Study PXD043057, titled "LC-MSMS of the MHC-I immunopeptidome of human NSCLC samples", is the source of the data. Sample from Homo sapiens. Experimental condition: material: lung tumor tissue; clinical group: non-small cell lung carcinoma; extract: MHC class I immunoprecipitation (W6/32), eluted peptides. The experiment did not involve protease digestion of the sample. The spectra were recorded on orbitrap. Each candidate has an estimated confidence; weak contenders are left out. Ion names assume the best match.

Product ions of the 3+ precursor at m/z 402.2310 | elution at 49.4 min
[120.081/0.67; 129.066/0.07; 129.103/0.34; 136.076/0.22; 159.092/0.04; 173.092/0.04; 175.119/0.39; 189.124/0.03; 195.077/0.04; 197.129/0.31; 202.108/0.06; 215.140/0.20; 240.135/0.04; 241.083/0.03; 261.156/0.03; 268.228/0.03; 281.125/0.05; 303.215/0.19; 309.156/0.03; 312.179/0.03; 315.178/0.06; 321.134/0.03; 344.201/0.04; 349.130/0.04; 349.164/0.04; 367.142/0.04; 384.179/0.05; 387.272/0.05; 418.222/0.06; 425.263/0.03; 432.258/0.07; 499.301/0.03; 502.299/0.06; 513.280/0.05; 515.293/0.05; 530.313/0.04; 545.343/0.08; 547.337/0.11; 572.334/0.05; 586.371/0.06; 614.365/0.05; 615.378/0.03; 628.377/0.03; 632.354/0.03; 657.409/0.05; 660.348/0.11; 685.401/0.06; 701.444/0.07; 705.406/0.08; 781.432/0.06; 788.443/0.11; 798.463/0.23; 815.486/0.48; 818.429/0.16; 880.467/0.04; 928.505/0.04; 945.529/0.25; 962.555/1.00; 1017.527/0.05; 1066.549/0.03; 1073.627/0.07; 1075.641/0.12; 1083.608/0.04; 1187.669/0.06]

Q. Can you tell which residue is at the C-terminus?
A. R, arginine.

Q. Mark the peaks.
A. 175.119 y1, 303.215 y2, 432.258 y3, 545.343 y4, 701.444 y5, 815.486 y6, 962.555 y7, 1075.641 y8, 660.348 b5, 798.463 y6-NH3, 945.529 y7-NH3, 215.140 a2, 632.354 a5, 418.222 internal FNR, 513.280 internal NRIE, 120.081 imm F

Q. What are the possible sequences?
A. {"ELFNRIEKR": 0.99}

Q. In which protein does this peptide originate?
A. RNA polymerase-associated protein RTF1 homolog (RTF1, Q92541), residues 207 to 215.